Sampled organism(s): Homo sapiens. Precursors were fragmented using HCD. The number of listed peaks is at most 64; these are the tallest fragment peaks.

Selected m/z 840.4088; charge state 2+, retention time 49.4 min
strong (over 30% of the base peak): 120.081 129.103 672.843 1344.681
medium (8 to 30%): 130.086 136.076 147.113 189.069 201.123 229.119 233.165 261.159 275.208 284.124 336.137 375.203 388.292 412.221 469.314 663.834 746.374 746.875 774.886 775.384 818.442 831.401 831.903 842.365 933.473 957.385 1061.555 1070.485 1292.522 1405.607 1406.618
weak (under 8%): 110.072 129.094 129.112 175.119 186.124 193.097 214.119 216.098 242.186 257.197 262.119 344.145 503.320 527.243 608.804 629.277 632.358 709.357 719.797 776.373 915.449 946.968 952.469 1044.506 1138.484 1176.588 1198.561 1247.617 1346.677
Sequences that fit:
1) MGFPADKDWEDIKK (99%)
Chemical formula: C76H114N18O23S
Theoretical neutral mass: 1678.8025 Da
Error: +0.3 ppm
Explained intensity: 75%
Bonds covered: 13 of 13
Protein match: Cyclin-dependent kinase 8 (CDK8, P49336)
Protein positions: 259-272
Species: Homo sapiens
Measured neutral mass: 1678.803 Da
Residues whose order the peaks leave open: none
Peak identities: 147.113 y1, 275.208 y2, 388.292 y3, 503.320 y4, 632.358 y5, 818.442 y6, 933.473 y7, 1061.555 y8, 1176.588 y9, 1247.617 y10, 1344.681 y11, 672.843 y11^2+, 746.374 y12^2+, 774.886 y13^2+, 189.069 b2, 336.137 b3, 1292.522 b11, 1405.607 b12, 129.103 y1-18, 130.086 y1-17, 257.197 y2-18, 915.449 y7-18, 663.834 y11-18^2+, 831.401 prec-18^2+, 831.903 prec-17^2+, 201.123 int DI-28, 229.119 int DI, 242.186 int IK, 284.124 int PAD, 412.221 int PADK, 527.243 int PADKD, 120.081 Imm-F, 746.875 y12^2+ isotope, 775.384 y13^2+ isotope, 1406.618 b12 isotope